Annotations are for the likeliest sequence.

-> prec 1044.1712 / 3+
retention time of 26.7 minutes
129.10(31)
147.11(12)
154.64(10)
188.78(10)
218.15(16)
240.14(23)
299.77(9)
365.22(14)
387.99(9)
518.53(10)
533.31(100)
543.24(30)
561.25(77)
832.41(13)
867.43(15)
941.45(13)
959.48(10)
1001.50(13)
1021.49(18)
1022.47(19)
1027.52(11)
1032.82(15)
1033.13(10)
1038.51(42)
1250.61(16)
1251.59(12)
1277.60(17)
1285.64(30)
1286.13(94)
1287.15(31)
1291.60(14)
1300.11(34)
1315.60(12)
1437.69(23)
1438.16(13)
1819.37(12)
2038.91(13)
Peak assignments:
147.11,y1
218.15,y2
365.22,y3
533.31,y5
1021.49,y9
1250.61,y11
1285.64,y24²⁺
561.25,b5
867.43,b17²⁺
129.10,y1-H2O
240.14,b2-H2O
543.24,b5-H2O
1038.51,parent-NH3³⁺
Likeliest peptide: EKSTDPGSKDKGGELGFFTQNQMDPAFAK (probable, 90%)
Modifications: none; Elemental formula: C136H208N36O47S; Precursor error: +6.5 ppm; Bonds covered: 8 of 28; Measured neutral mass: 3129.492 Da

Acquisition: The origin of the sample is Acididesulfobacillus acetoxydans. The peptides result from digestion with trypsin. Acquisition: HCD on Orbitrap Exploris 480.